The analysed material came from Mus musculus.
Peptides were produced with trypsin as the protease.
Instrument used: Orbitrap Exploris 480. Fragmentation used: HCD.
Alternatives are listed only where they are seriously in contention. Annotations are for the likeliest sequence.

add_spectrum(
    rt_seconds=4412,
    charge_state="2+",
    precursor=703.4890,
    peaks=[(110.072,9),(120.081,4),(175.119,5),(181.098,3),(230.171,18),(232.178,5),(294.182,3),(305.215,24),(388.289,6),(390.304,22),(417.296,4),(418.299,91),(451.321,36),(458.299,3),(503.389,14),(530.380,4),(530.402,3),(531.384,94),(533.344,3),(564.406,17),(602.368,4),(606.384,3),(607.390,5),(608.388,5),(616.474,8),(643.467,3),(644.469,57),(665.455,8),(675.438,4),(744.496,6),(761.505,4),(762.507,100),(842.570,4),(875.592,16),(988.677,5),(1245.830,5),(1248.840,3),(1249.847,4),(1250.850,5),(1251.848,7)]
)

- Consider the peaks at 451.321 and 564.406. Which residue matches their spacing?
  The gap amounts to 113.085; the matching residue is leucine or isoleucine (L/I) at residue mass 113.084.

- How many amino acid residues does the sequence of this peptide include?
  Its length is 7 residues.

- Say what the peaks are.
  451.321  y1 +K(tmtpro)
564.406  y2 +L
665.455  y3 +T
762.507  y4 +P
875.592  y5 +I
988.677  y6 +I
418.299  b1 +(tmtpro)-L
531.384  b2 +I
644.469  b3 +I
842.570  b5 +PT
744.496  y4-H2O
390.304  a1
503.389  a2
616.474  a3
305.215  intact tag

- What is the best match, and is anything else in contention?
  - (tmtpro)-LIIPTLK(tmtpro), good
- (tmtpro)-LLLPTLK(tmtpro), speculative
The I/L forms fit the peaks equally well.

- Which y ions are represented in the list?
  y1, y2, y3, y4, y5 and y6.

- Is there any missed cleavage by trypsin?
  The peptide contains none.

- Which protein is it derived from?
  Estradiol 17-beta-dehydrogenase 2 (Hsd17b2, P51658), residues 306 to 312 (other genes whose proteins hold it: 1).